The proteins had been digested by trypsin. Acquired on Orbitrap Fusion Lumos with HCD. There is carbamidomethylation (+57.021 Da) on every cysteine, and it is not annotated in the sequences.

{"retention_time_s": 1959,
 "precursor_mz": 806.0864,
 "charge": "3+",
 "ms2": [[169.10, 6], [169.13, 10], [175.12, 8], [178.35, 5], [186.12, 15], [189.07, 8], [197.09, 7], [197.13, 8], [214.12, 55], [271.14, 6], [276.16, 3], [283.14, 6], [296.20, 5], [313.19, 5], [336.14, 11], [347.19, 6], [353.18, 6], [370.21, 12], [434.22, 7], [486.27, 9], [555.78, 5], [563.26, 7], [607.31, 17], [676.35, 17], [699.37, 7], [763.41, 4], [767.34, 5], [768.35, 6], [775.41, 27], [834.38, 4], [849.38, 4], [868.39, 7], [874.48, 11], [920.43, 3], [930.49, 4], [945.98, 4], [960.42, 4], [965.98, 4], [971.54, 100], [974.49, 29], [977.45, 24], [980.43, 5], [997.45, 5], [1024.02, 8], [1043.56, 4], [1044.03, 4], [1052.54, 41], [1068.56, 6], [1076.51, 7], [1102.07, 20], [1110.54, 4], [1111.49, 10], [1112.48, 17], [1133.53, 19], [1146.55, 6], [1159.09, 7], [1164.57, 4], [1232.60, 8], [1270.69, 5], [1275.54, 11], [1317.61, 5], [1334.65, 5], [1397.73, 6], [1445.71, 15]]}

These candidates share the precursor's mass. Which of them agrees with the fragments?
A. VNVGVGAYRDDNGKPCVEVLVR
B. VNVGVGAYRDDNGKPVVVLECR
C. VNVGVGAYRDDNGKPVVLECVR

C

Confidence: firm, 99%
Identified fragments: y8 = 971.54, b2 = 214.12, y19(2+) = 1052.54, y17(2+) = 974.49, y6 = 775.41, y20(2+) = 1102.07, y5 = 676.35, a2 = 186.12, b14 = 1445.71, b4 = 370.21, y7 = 874.48, int PV-CO = 169.13, y8(2+) = 486.27, int PV = 197.13, y18(2+) = 1024.02, y1 = 175.12, y4 = 563.26, y3 = 434.22, y21(2+) = 1159.09, b2-NH3 = 197.09, b4-NH3 = 353.18, b11 = 1146.55, int NVG = 271.14, b3 = 313.19, y11 = 1270.69, b13 = 1317.61, int PVV = 296.20, y19-NH3(2+) = 1044.03, y17-NH3(2+) = 965.98, y16(2+) = 945.98
Further peaks fit a co-eluting peptide: MGFYDQTCPYAEK (2+, m/z 805.34): b2 = 189.07, y2 = 276.16, b3 = 336.14, y3 = 347.19, y5 = 607.31, y6 = 767.34, y7 = 868.39